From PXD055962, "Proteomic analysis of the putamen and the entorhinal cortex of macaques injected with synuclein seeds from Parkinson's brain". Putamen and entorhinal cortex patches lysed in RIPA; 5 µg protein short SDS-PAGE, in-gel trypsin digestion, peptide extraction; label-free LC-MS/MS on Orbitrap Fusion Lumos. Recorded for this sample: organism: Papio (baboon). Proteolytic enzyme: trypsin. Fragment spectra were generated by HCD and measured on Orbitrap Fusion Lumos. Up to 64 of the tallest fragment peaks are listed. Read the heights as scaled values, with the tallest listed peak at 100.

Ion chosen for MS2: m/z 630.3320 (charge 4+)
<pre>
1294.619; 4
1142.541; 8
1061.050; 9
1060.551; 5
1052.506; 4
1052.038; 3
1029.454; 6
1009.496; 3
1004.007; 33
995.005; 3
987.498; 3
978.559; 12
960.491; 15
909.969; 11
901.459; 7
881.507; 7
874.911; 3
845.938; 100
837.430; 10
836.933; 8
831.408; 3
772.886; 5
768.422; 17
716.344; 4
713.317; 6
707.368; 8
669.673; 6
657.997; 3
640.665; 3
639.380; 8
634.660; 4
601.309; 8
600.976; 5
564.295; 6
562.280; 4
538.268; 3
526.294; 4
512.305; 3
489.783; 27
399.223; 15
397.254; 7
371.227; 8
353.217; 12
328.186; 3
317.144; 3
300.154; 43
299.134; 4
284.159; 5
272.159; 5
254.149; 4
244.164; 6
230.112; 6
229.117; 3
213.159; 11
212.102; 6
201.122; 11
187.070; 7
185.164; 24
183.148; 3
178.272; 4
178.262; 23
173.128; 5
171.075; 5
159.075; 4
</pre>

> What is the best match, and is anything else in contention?
ADLVLSTQPGREEGSPLELEHLK
Probability: 99%
Other possibilities: none close

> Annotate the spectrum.
mz,ion
159.075,a2
173.128,internal LS-CO
185.164,internal LV-CO
187.070,b2
201.122,internal LS
212.102,internal TQ-H2O
213.159,internal LV
229.117,internal DL
230.112,internal TQ
272.159,a3
299.134,internal STQ-H2O
300.154,b3
317.144,internal STQ
328.186,internal DLV
371.227,a4
397.254,y3
399.223,b4
489.783,y8^2
512.305,b5
526.294,y4
564.295,y15^3
639.380,y5
640.665,y17^3
669.673,y18^3
707.368,y19^3
768.422,y6
836.933,y15-H2O^2
837.430,y15-NH3^2
845.938,y15^2
881.507,y7
901.459,y16-NH3^2
909.969,y16^2
960.491,y17^2
978.559,y8
995.005,y18-H2O^2
1004.007,y18^2
1052.038,y19-NH3^2
1060.551,y19^2
1061.050,y19^2 isotope

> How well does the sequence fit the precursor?
Since the calculated m/z is 630.3341, the error works out to -3.4 ppm.

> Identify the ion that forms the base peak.
You are looking at y15^2 at m/z 845.938, which corresponds to the last 15 residues (PGREEGSPLELEHLK), charge 2+.

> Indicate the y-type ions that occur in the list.
y3, y4, y5, y6, y7, y8, y15, y16, y17, y18 and y19.